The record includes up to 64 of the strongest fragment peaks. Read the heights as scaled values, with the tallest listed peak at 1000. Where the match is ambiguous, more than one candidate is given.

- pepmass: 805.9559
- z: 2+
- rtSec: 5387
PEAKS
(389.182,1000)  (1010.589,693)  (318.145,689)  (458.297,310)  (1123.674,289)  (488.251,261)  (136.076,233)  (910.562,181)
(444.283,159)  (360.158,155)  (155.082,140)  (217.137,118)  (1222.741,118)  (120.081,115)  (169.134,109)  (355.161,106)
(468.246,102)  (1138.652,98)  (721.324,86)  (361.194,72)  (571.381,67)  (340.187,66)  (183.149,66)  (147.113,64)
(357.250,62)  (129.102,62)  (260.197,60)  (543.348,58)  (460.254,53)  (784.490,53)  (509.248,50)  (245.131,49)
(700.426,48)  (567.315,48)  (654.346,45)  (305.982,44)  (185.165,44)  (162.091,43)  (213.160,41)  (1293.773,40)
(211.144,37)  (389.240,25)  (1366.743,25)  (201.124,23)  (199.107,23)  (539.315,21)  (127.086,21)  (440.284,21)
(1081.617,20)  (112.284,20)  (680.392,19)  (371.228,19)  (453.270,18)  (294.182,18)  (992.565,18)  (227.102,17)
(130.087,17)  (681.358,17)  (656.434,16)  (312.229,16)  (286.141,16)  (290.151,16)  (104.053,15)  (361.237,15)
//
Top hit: (+26)-AGYAVLPEQLVSPIK
Certainty: highly likely
Calculated mass: 1609.9079 Da | Share of listed intensity explained: 72% | Taxon: Clostridioides difficile | Precursor neutral mass: 1609.897 Da | Order not shown by the fragments: A1-G2, P7-E8
Fragment assignments: b4 389.182, y9 1010.589, b3 318.145, y10 1123.674, b5 488.251, immonium Y 136.076, y4 444.283, b2 155.082, y11 1222.741, internal-PEQ 355.161, internal-LPEQ 468.246, internal-LPE 340.187, internal-LP-CO 183.149, y1 147.113, y3 357.250, y1-H2O 129.102, y2 260.197, y5 543.348, a5 460.254, y7 784.490, internal-PEQLV 567.315, internal-PEQLVS 654.346, internal-VL-CO 185.165, internal-VL 213.160, y12 1293.773, internal-LP 211.144, internal-PE-CO 199.107, a2 127.086, internal-PE 227.102, y1-NH3 130.087, y6 656.434, a3 290.151

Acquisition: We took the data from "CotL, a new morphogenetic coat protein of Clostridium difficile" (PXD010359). The sample was taken from Clostridioides difficile 630. Experimental condition: strain: 630; material: spores; extract: total spore proteins, urea 8 M. Proteolysis was carried out with trypsin. Run on Q Exactive HF, fragmented with HCD.